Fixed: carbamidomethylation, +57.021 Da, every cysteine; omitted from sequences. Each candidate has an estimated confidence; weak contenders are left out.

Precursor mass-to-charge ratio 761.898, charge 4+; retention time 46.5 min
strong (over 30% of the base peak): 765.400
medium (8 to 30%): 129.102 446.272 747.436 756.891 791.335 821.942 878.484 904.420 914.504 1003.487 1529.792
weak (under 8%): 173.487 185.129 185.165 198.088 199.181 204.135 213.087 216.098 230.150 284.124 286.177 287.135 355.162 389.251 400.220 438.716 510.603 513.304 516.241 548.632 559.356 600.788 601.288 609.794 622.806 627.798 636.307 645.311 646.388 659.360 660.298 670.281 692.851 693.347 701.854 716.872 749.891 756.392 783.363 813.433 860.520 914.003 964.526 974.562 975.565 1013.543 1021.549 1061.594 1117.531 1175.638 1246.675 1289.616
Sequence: TKNGDSGMLVNTALLPDAANSNITSIGGKGK - almost certain, 99%
Modified residues: none
Share of listed intensity explained: 92%
Cleavages seen: 24 of 30
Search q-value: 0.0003
Neutral mass: 3043.563 Da
Stretches of unproven order: T1-K2, N3-D5, S6-G7, G28-K29, G30-K31
Peak annotations: 765.400 y16^2 | 821.942 y17^2 | 904.420 b9 | 878.484 y18^2 | 747.436 y8 | 446.272 y5 | 791.335 b8 | 1529.792 y16 | 1003.487 b10 | 129.102 y1-18 | 914.504 y19^2+i | 756.891 y16-17^2 | 914.003 y19^2 | 636.307 b13-18^2 | 1021.549 y21^2 | 646.388 y7 | 284.124 int. PDA | 216.098 int. NT | 1175.638 y12 | 510.603 y16^3 | 601.288 b12-18^2+i | 600.788 b12-18^2 | 964.526 y20^2 | 659.360 y14^2 | 400.220 int. NTAL | 609.794 b12^2 | 693.347 b14-17^2 | 230.150 b2 | 213.087 int. PD | 286.177 int. TAL | 756.392 y16-18^2 | 1289.616 b13 | 198.088 int. NT-18 | 1246.675 y13 | 716.872 y15^2 | 559.356 y6 | 1061.594 y11 | 287.135 int. NTA | 355.162 int. PDAA | 204.135 y2 | 692.851 b14-18^2 | 813.433 y17-17^2 | 1117.531 b11 | 701.854 b14^2 | 645.311 b13^2 | 860.520 y9 | 389.251 y4 | 185.129 int. AL | 660.298 b7 | 975.565 y10+i | 974.562 y10 | 516.241 b5

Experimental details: The digesting enzyme was trypsin. The fragmentation method was HCD, and the measurements were made on Orbitrap Fusion.